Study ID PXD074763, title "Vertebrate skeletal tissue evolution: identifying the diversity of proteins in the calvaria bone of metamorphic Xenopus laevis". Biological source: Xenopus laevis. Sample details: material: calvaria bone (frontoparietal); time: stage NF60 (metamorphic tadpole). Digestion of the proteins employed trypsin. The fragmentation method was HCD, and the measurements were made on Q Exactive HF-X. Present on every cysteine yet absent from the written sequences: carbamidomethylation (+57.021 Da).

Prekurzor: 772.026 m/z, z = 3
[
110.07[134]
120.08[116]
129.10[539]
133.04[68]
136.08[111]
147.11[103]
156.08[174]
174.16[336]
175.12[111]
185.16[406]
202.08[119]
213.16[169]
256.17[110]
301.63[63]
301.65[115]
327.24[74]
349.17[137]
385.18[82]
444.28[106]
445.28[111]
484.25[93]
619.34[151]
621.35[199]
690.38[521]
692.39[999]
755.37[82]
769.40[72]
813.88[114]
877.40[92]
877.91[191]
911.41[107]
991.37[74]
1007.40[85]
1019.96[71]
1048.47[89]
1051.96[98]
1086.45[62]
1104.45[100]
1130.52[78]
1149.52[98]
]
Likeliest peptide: VLSNM(ox)GATDLFTHGDFSGVSDK [fairly confident, 90%]
Modifications: oxidation on M5; Bond coverage: 7 of 21; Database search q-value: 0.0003; Measured neutral mass: 2313.056 Da; Order not fixed by the main ion series: V1-L2, S3-M5, G6-F11, G14-V19, S20-D21
Peak assignments:
129.10 y1-H2O+
185.16 a2+
877.91 y17++ M+1
213.16 b2+
349.17 y3+
110.07 imm(H)
120.08 imm(F)
911.41 y9+
147.11 y1+
1149.52 y11+
877.40 y17++
1048.47 y10+